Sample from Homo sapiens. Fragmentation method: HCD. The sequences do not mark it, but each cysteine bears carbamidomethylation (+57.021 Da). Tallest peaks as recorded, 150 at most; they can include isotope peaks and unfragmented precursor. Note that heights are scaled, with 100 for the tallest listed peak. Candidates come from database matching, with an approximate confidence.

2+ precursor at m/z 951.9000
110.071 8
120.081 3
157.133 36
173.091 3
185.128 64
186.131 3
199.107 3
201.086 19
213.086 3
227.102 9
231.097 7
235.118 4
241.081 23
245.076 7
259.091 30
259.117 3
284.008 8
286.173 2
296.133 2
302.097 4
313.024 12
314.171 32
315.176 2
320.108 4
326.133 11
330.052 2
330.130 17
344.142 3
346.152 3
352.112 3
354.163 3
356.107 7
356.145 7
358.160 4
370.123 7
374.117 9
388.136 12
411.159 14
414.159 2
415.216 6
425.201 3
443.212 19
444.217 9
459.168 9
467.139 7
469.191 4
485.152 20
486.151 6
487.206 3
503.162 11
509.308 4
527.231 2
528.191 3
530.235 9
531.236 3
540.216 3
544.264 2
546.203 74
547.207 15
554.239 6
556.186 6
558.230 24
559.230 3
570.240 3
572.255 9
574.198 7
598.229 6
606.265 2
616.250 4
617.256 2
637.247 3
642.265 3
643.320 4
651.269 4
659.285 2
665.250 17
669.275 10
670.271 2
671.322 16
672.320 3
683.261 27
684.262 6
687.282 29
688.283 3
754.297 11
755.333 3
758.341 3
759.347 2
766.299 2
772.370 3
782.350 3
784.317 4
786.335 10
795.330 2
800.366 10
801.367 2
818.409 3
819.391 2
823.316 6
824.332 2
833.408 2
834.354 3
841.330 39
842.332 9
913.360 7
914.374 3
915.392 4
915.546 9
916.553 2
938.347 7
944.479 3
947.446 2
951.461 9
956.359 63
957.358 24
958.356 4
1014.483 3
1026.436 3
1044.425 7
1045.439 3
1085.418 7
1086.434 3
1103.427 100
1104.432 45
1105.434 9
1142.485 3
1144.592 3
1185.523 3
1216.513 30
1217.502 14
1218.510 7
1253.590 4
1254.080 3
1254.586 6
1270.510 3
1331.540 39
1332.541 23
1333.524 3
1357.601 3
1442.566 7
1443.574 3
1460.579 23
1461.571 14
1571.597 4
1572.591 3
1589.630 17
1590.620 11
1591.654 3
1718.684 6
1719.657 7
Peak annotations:
- 320.11: y3
- 546.20: y5
- 683.26: y6
- 754.30: y7
- 841.33: y8
- 956.36: y9
- 1103.43: y10
- 1216.51: y11
- 1331.54: y12
- 1460.58: y13
- 1589.63: y14
- 185.13: b2
- 314.17: b3
- 443.21: b4
- 572.26: b5
- 687.28: b6
- 800.37: b7
- 302.10: y3-H2O
- 528.19: y5-H2O
- 665.25: y6-H2O
- 823.32: y8-H2O
- 938.35: y9-H2O
- 1085.42: y10-H2O
- 1442.57: y13-H2O
- 1571.60: y14-H2O
- 425.20: b4-H2O
- 554.24: b5-H2O
- 669.28: b6-H2O
- 782.35: b7-H2O
- 157.13: a2
- 286.17: a3
- 415.22: a4
- 544.26: a5
- 659.29: a6
- 772.37: a7
- 173.09: internal-AE-CO
- 199.11: internal-PE-CO
- 201.09: internal-AE
- 227.10: internal-PE
- 231.10: internal-EE-CO
- 235.12: internal-HP
- 241.08: internal-EE-H2O
- 245.08: internal-ED
- 259.09: internal-EE
- 296.13: internal-SAH
- 330.13: internal-AEE
- 356.11: internal-EED-H2O
- 356.15: internal-PEE
- 358.16: internal-EDL
- 370.12: internal-EEE-H2O
- 374.12: internal-EED
- 388.14: internal-EEE
- 411.16: internal-DSAH
- 459.17: internal-AEEE
- 487.21: internal-EEDL
- 503.16: internal-EEED
- 110.07: H immonium
- 120.08: F immonium
- 186.13: b2 13C
- 315.18: b3 13C
- 444.22: b4 13C
- 547.21: y5 13C
- 684.26: y6 13C
- 688.28: b6 13C
- 801.37: b7 13C
- 842.33: y8 13C
- 957.36: y9 13C
- 958.36: y9 13C2
- 1104.43: y10 13C
- 1105.43: y10 13C2
- 1332.54: y12 13C
- 1443.57: y13-H2O 13C
- 1461.57: y13 13C
- 1572.59: y14-H2O 13C
- 1590.62: y14 13C
Top hit: LAEEEDLFDSAHPEEGD
Estimated probability: 98%
Modified residues: none
Molecular formula: C80H115N19O35
Theoretical neutral mass: 1901.7803 Da
Residues whose order the peaks leave open: L1-A2, P13-E14, E15-D17